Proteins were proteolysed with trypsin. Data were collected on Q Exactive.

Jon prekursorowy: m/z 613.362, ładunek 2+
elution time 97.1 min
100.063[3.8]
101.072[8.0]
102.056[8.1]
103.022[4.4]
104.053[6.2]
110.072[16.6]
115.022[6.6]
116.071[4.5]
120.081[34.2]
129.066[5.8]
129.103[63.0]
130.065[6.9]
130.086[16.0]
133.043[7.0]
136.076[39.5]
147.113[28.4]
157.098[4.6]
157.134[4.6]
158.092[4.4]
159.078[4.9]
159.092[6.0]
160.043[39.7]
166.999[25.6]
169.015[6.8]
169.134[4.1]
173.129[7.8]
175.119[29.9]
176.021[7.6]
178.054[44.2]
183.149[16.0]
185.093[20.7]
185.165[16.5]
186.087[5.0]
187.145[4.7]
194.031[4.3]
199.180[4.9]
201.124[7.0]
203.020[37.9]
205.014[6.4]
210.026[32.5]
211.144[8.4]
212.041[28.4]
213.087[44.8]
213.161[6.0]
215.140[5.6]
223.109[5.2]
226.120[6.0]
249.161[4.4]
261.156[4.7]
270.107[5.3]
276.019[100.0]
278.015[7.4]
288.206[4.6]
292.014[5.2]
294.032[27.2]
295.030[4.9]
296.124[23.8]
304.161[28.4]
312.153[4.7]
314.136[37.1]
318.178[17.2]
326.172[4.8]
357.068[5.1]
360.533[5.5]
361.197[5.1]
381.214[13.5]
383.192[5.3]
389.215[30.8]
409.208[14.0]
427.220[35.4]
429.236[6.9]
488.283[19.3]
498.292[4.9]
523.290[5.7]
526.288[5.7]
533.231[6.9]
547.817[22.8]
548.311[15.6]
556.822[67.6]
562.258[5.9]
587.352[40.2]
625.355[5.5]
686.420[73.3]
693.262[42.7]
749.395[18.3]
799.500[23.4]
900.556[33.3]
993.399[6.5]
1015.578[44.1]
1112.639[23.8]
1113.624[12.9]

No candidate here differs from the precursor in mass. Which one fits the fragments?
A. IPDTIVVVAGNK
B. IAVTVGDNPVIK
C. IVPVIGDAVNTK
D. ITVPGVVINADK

A fits best.

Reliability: 0.99
Identified fragments:
- y1-H2O, 129.103
- y1-NH3, 130.086
- y1, 147.113
- a2, 183.149
- b2, 211.144
- y2, 261.156
- internal PDT-H2O, 296.124
- internal PDT, 314.136
- y3, 318.178
- b3, 326.172
- y4, 389.215
- b4-H2O, 409.208
- b4, 427.220
- internal DTIV, 429.236
- y5, 488.283
- internal PDTIV, 526.288
- y11-H2O++, 547.817
- y11-NH3++, 548.311
- y11++, 556.822
- y6, 587.352
- internal PDTIVV, 625.355
- y7, 686.420
- y8, 799.500
- y9, 900.556
- y10, 1015.578
- y11, 1112.639